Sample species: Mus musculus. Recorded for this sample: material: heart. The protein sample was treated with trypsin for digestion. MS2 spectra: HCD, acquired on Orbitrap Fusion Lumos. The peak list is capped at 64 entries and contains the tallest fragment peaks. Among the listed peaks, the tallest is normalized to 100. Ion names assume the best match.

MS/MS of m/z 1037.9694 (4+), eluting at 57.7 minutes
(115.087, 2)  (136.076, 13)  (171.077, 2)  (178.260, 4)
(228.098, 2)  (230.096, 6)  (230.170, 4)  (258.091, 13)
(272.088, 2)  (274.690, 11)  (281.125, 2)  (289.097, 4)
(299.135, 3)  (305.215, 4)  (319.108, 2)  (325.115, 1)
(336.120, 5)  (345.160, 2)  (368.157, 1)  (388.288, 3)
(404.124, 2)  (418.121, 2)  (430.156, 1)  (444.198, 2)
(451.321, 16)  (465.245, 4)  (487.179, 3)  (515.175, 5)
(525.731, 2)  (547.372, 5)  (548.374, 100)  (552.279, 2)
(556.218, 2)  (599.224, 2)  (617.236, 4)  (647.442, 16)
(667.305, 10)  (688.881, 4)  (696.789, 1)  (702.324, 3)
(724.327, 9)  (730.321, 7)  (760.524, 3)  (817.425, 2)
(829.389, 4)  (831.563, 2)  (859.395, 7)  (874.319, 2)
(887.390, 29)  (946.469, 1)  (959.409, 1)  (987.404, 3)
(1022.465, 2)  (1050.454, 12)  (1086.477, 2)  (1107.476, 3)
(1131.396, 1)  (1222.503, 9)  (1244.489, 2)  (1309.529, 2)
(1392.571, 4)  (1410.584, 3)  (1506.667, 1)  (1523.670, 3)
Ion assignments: y1 +K(tmtpro) at 451.321, y2 +P at 548.374, y2^2 at 274.690, y3 +V at 647.442, y4 +I at 760.524, y5 +A at 831.563, y11^2 at 688.881, y13^2 +PC(cam) at 817.425, b1 +(tmtpro)-C(cam) at 465.245, b2 +S at 552.279, b3 +D at 667.305, b4 +G at 724.327, b5 +Y at 887.390, b6 +Y at 1050.454, b7 +G at 1107.476, b8 +D at 1222.503, b9 +S at 1309.529, b10 +T at 1410.584, b11 +L at 1523.670, b10-H2O at 1392.571, a5 at 859.395, a6 at 1022.465, int(PC(cam)-CO) at 230.096, int(PC(cam)) at 258.091, int(C(cam)Q) at 289.097, int(PGGS) at 299.135, int(SC(cam)A) at 319.108, int(DGY) at 336.120, int(C(cam)AI) at 345.160, int(DC(cam)Q) at 404.124, int(C(cam)PC(cam)) at 418.121, int(PC(cam)PC(cam)) at 515.175, int(PC(cam)PGGS) at 556.218, immonium Y at 136.076, tag ion at 305.215
Putative peptide: (tmtpro)-C(cam)SDGYYGDSTLGTSSDC(cam)QPC(cam)PC(cam)PGGSSC(cam)AIVPK(tmtpro)
Confidence: 99%
Share of listed intensity explained: 81% | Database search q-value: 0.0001 | Source protein: Laminin subunit gamma-1 (Lamc1, P02468) | Location: 752-784 | Organism: Mus musculus